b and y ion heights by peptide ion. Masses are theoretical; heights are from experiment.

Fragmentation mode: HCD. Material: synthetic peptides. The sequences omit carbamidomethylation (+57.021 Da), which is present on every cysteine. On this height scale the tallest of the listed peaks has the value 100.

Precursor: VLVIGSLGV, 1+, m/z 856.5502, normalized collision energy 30
118.086 (2) y(1); 175.108 (4) y(2); 213.160 (84) b(2);
288.192 (14) y(3); 312.228 (100) b(3); 375.224 (4) y(4);
425.312 (15) b(4); 432.245 (9) y(5); 482.334 (13) b(5);
545.329 (26) y(6); 569.366 (23) b(6); 644.398 (3) y(7);
682.450 (4) b(7); 739.471 (5) b(8)

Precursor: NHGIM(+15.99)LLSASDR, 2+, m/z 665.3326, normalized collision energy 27
175.119 (23) y(1); 252.109 (97) b(2); 309.131 (23) b(3);
377.178 (6) y(3); 422.215 (17) b(4); 448.215 (6) y(4);
535.247 (17) y(5); 569.250 (6) b(5); 608.311 (58) y(11)^2;
682.334 (4) b(6); 761.415 (12) y(7); 795.418 (6) b(7);
908.451 (27) y(8); 1021.535 (14) y(9); 1078.556 (100) y(10);
1155.546 (5) b(11)

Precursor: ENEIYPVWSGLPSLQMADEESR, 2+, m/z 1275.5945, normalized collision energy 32
175.119 (2) y(1); 244.093 (11) b(2); 262.151 (7) y(2);
373.135 (43) b(3); 391.194 (3) y(3); 486.219 (15) b(4);
520.236 (18) y(4); 631.788 (3) y(11)^2; 635.263 (7) y(5);
649.283 (6) b(5); 706.300 (4) y(6); 837.341 (10) y(7);
845.404 (3) b(7); 853.396 (4) y(15)^2; 951.457 (6) y(17)^2;
965.399 (8) y(8); 1031.483 (3) b(8); 1032.988 (11) y(18)^2;
1078.483 (2) y(9); 1165.515 (4) y(10); 1175.537 (3) b(10);
1262.568 (100) y(11); 1288.621 (3) b(11); 1375.652 (8) y(12);
1432.674 (28) y(13); 1519.706 (39) y(14); 1705.785 (31) y(15);
1804.853 (5) y(16); 1901.906 (53) y(17)

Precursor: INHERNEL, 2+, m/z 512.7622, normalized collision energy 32
228.134 (11) b(2); 365.193 (9) b(3); 399.199 (100) y(6)^2;
447.215 (24) b(7)^2; 456.220 (80) y(7)^2; 531.289 (22) y(4);
660.331 (57) y(5); 764.380 (5) b(6); 797.390 (73) y(6);
893.422 (5) b(7); 911.433 (40) y(7)

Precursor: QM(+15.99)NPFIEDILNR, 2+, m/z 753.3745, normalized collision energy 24
175.119 (7) y(1); 276.101 (28) b(2); 289.162 (18) y(2);
390.144 (18) b(3); 402.246 (25) y(3); 515.330 (18) y(4);
558.806 (51) y(9)^2; 615.828 (23) y(10)^2; 630.357 (30) y(5);
634.265 (3) b(5); 689.345 (4) y(11)^2; 747.349 (7) b(6);
759.400 (100) y(6); 872.484 (44) y(7); 876.392 (3) b(7);
991.419 (2) b(8); 1019.552 (14) y(8); 1116.605 (76) y(9);
1217.587 (1) b(10); 1230.648 (49) y(10)

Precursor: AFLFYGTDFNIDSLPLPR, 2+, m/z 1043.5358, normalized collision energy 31
175.119 (7) y(1); 219.113 (94) b(2); 272.172 (42) y(2);
332.197 (97) b(3); 385.256 (5) y(3); 479.265 (18) b(4);
482.309 (100) y(4); 595.393 (15) y(5); 642.329 (4) b(5);
682.425 (55) y(6); 797.452 (39) y(7); 804.407 (1) y(14)^2;
910.536 (19) y(8); 915.425 (1) b(8); 1024.579 (28) y(9);
1171.647 (35) y(10); 1286.674 (24) y(11); 1289.620 (1) b(11);
1387.722 (20) y(12); 1444.743 (73) y(13); 1607.806 (34) y(14);
1754.875 (7) y(15)

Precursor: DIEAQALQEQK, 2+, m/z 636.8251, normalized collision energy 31
147.113 (90) y(1); 229.118 (100) b(2); 275.171 (21) y(2);
358.161 (62) b(3); 404.214 (21) y(3); 429.198 (21) b(4);
532.273 (34) y(4); 645.357 (55) y(5); 716.394 (83) y(6);
844.452 (55) y(7); 869.436 (17) b(8); 915.489 (83) y(8);
998.479 (21) b(9); 1044.532 (66) y(9)

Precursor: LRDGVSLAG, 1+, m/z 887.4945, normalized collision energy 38
147.076 (11) y(2); 270.192 (83) b(2); 385.219 (100) b(3);
442.241 (40) b(4); 628.341 (26) b(6); 741.425 (26) b(7);
774.410 (31) y(8); 812.462 (29) b(8)

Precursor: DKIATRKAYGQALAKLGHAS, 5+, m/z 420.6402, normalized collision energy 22
106.050 (44) y(1); 177.087 (44) y(2); 242.629 (56) y(5)^2;
244.129 (11) b(2); 306.677 (22) y(6)^2; 342.195 (22) y(7)^2;
349.870 (22) b(9)^3; 371.167 (67) y(4); 398.737 (44) y(8)^2;
405.888 (56) y(12)^3; 411.563 (22) b(11)^3; 429.567 (44) y(13)^3;
434.256 (100) y(9)^2; 435.242 (56) b(12)^3; 472.937 (22) b(13)^3;
484.251 (78) y(5); 496.616 (11) b(14)^3; 498.285 (22) y(10)^2;
526.796 (33) y(11)^2; 557.981 (11) y(16)^3; 581.660 (22) y(17)^3;
612.346 (11) y(6); 641.702 (22) b(18)^3; 652.359 (100) b(12)^2;
683.383 (22) y(7); 708.902 (44) b(13)^2; 744.420 (33) b(14)^2